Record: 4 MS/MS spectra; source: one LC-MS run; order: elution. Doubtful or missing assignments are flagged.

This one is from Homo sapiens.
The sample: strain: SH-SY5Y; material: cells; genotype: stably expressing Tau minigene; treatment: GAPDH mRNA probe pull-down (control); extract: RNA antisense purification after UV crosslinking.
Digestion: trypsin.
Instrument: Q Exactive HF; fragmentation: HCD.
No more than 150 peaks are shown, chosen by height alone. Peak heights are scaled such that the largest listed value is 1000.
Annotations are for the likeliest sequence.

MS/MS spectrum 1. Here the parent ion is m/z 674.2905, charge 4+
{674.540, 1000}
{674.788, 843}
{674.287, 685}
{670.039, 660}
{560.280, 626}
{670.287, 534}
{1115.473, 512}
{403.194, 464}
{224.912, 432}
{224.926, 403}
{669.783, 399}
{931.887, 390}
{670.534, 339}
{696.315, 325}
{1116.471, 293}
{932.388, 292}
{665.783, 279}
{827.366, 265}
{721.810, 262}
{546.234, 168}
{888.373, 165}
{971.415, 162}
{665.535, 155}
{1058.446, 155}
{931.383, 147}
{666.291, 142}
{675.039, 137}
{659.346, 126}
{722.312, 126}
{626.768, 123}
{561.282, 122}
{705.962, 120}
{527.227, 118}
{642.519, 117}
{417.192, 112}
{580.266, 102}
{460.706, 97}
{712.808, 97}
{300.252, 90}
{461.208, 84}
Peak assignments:
* 674.540 = precursor^4+ isotope
* 674.788 = precursor^4+ 2nd isotope
* 674.287 = precursor^4+
* 670.039 = precursor-NH3^4+
* 670.287 = precursor-NH3^4+ isotope
* 1115.473 = y12
* 669.783 = precursor-H2O^4+
* 670.534 = precursor-NH3^4+ 2nd isotope
* 696.315 = b8
* 1116.471 = y12 isotope
* 827.366 = y8
* 721.810 = b15^2+
* 546.234 = b17^3+
* 971.415 = y10
* 1058.446 = y11
* 931.383 = y19^2+
* 675.039 = precursor^4+ 3rd isotope
* 722.312 = b15^2+ isotope
* 626.768 = y13^2+
* 527.227 = b16^3+
* 417.192 = b9^2+
* 580.266 = y6
* 460.706 = b10^2+
* 712.808 = b15-H2O^2+
* 461.208 = b10^2+ isotope
Match: GRHGSGSGHSSSYGQHGSGSGW(kyn)SSSSGR
Estimated confidence: uncertain

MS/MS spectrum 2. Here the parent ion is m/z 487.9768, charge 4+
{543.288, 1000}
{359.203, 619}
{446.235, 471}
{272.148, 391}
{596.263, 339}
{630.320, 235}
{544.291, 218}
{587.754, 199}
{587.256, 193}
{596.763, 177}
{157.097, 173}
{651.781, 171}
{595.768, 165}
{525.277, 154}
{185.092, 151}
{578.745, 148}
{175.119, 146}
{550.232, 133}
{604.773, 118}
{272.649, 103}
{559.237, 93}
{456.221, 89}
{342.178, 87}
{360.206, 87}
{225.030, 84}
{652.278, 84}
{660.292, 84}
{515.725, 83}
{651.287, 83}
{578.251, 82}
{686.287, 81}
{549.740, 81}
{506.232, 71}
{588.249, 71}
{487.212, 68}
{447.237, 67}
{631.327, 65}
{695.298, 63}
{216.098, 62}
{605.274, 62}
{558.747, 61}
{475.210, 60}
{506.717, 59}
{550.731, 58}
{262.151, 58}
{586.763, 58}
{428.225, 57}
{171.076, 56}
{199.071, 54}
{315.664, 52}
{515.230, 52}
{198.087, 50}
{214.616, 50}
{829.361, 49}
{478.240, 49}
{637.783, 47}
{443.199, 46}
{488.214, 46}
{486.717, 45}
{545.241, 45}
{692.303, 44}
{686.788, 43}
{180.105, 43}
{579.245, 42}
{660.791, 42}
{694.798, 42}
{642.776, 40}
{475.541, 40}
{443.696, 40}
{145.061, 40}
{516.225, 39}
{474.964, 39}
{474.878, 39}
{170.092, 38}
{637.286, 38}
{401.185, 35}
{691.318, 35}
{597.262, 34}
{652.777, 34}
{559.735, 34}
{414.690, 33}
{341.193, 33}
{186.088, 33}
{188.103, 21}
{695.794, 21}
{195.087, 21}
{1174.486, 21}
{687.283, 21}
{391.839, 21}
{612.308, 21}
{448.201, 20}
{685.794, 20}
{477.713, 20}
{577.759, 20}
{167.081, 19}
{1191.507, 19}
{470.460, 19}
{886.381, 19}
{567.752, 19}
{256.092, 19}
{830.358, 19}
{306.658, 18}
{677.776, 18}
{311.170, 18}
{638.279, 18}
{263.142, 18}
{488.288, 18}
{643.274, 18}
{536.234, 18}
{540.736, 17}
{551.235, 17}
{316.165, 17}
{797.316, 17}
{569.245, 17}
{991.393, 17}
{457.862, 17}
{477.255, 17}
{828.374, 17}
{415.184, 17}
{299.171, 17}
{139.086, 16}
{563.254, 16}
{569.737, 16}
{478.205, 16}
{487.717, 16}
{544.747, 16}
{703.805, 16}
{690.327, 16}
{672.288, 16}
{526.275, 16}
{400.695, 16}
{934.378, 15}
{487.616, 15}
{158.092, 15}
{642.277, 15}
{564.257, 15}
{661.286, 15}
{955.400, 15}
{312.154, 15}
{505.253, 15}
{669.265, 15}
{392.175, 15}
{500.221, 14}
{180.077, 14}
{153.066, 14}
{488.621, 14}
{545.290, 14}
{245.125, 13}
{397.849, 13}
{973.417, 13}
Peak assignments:
* 543.288 = y5
* 359.203 = y3
* 446.235 = y4
* 272.148 = y5^2+
* 596.263 = b13^2+
* 630.320 = y6
* 544.291 = y5 isotope
* 587.754 = b13-H2O^2+ isotope
* 587.256 = b13-H2O^2+
* 596.763 = b13^2+ isotope
* 157.097 = int(SP-CO)
* 651.781 = b14-NH3^2+
* 525.277 = y5-H2O
* 185.092 = int(SP)
* 175.119 = y1
* 272.649 = y5^2+ isotope
* 559.237 = b12-NH3^2+
* 342.178 = y3-NH3
* 360.206 = y3 isotope
* 652.278 = b14-NH3^2+ isotope
* 660.292 = b14^2+
* 515.725 = b11-NH3^2+
* 651.287 = b14-H2O^2+
* 506.232 = b5-NH3
* 447.237 = y4 isotope
* 631.327 = y6 isotope
* 695.298 = b15-NH3^2+
* 216.098 = b2
* 558.747 = b12-H2O^2+
* 262.151 = y2
* 428.225 = y4-H2O
* 199.071 = b2-NH3
* 315.664 = y6^2+
* 515.230 = b11-H2O^2+
* 198.087 = b2-H2O
* 214.616 = y4-H2O^2+
* 829.361 = b8-NH3
* 443.199 = b9-H2O^2+
* 692.303 = b7-NH3
* 180.105 = y3^2+
* 660.791 = b14^2+ isotope
* 694.798 = b15-H2O^2+
* 145.061 = int(GS)
* 516.225 = b11-NH3^2+ isotope
* 691.318 = b7-H2O
* 597.262 = b13^2+ 2nd isotope
* 652.777 = b14-NH3^2+ 2nd isotope
* 559.735 = b12-NH3^2+ isotope
* 414.690 = b8-H2O^2+
* 341.193 = y3-H2O
* 186.088 = int(GQ)
* 188.103 = a2
* 695.794 = b15-NH3^2+ isotope
* 195.087 = int(GH)
* 1174.486 = b13-NH3
* 612.308 = y6-H2O
* 167.081 = int(SP-H2O)
* 1191.507 = b13
* 886.381 = b9-NH3
* 567.752 = b12^2+
* 830.358 = b8-NH3 isotope
* 306.658 = y6-H2O^2+
* 311.170 = b3-H2O
* 263.142 = y5-H2O^2+
* 316.165 = y6^2+ isotope
* 828.374 = b8-H2O
* 415.184 = b8-NH3^2+
* 563.254 = b18^3+
* 703.805 = b15^2+
* 158.092 = y1-NH3
* 661.286 = b14^2+ 2nd isotope
* 312.154 = b3-NH3
* 505.253 = b5-H2O
* 545.290 = y5 2nd isotope
* 245.125 = y2-NH3
* 973.417 = b10-NH3
Match: QSLGHGQ(deam)HGSGSGQSPSPSR
Estimated confidence: probable

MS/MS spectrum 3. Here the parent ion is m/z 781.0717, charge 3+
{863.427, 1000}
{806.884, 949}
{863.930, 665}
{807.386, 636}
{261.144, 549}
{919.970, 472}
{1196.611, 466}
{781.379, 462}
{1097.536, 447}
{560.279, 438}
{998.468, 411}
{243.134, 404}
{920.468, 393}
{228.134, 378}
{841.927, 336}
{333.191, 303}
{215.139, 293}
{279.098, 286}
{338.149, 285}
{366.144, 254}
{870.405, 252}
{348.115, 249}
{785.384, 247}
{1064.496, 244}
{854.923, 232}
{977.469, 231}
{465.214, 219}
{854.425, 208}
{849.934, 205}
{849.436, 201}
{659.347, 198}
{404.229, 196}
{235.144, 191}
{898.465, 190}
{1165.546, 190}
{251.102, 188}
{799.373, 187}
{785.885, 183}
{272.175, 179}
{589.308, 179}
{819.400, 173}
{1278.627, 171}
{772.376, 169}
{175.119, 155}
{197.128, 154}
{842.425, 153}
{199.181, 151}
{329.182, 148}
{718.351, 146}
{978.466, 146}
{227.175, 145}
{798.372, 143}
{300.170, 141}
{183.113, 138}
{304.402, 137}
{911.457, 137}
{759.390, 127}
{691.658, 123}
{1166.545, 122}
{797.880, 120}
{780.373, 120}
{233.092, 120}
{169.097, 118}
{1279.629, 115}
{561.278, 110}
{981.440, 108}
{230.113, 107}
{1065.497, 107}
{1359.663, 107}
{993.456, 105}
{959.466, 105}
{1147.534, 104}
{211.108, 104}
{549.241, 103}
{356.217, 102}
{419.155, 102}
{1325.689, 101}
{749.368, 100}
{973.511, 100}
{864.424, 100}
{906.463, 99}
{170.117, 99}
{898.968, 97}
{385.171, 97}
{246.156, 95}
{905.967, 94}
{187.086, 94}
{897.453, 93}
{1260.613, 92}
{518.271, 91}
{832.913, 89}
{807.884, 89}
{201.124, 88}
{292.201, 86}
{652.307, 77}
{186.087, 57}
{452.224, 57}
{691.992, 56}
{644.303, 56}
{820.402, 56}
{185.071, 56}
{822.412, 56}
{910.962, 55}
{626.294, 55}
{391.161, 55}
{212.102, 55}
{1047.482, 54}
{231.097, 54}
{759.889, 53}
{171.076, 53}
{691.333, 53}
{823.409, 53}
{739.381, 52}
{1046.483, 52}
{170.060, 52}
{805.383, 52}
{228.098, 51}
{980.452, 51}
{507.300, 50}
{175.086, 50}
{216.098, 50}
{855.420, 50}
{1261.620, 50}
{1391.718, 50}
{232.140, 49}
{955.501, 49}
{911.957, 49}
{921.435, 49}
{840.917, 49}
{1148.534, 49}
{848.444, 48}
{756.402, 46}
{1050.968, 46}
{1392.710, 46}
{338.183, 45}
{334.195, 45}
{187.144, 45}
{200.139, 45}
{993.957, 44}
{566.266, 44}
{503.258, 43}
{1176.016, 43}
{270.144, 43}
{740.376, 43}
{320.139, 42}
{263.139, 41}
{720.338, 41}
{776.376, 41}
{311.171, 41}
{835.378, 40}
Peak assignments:
* 863.427 = b15^2+
* 806.884 = b14^2+
* 863.930 = b15^2+ isotope
* 807.386 = b14^2+ isotope
* 261.144 = y2
* 919.970 = b16^2+
* 243.134 = y2-H2O
* 920.468 = b16^2+ isotope
* 854.923 = b15-H2O^2+ isotope
* 854.425 = b15-H2O^2+
* 798.372 = b14-NH3^2+
* 911.457 = b16-NH3^2+
* 797.880 = b14-H2O^2+
* 356.217 = int(ILE)
* 1325.689 = b11
* 749.368 = b13^2+
* 864.424 = b15^2+ 2nd isotope
* 807.884 = b14^2+ 2nd isotope
* 910.962 = b16-H2O^2+
* 507.300 = b4
* 855.420 = b15-H2O^2+ 2nd isotope
* 911.957 = b16-NH3^2+ isotope
* 338.183 = int(HVT)
Match: K(carb)VHVTKDMTLEGDDLILEIE
Estimated confidence: outside chance

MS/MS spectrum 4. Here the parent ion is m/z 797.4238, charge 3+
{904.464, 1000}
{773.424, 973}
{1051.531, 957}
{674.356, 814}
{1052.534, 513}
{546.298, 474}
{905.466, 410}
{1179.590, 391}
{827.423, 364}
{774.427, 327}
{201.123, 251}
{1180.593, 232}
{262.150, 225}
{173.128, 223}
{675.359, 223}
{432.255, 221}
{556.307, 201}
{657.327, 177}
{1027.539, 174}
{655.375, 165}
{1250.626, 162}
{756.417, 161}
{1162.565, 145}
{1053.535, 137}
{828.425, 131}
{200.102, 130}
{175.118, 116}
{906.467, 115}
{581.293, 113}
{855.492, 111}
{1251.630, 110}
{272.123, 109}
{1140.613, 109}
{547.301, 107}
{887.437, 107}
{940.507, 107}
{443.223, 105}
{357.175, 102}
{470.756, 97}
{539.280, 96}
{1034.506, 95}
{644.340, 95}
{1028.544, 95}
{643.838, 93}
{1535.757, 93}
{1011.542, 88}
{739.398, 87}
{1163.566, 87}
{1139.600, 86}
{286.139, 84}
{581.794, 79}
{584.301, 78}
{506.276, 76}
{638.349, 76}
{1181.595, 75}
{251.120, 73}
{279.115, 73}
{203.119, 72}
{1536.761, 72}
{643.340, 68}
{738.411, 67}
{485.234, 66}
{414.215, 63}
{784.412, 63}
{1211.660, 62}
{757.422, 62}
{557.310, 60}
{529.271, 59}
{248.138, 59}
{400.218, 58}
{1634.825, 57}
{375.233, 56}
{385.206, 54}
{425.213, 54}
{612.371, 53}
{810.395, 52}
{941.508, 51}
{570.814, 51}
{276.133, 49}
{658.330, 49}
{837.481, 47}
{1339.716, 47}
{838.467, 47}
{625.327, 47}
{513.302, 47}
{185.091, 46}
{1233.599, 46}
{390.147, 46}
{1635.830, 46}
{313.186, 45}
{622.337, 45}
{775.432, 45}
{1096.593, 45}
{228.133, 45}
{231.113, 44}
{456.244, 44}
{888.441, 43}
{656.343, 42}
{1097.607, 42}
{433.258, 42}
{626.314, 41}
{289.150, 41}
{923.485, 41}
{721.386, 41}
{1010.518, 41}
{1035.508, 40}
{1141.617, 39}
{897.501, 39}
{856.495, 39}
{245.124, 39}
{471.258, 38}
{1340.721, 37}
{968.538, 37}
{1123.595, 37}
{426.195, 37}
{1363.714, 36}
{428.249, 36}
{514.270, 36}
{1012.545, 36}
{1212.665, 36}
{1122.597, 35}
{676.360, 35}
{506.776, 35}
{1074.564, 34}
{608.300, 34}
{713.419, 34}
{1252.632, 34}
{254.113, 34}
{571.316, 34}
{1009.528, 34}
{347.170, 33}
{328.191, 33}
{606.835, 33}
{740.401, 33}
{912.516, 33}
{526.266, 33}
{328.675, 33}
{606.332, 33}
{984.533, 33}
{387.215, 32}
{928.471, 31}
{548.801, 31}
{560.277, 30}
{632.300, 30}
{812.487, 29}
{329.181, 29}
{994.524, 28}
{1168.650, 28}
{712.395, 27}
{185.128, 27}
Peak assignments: nothing assigned
Match: no confident match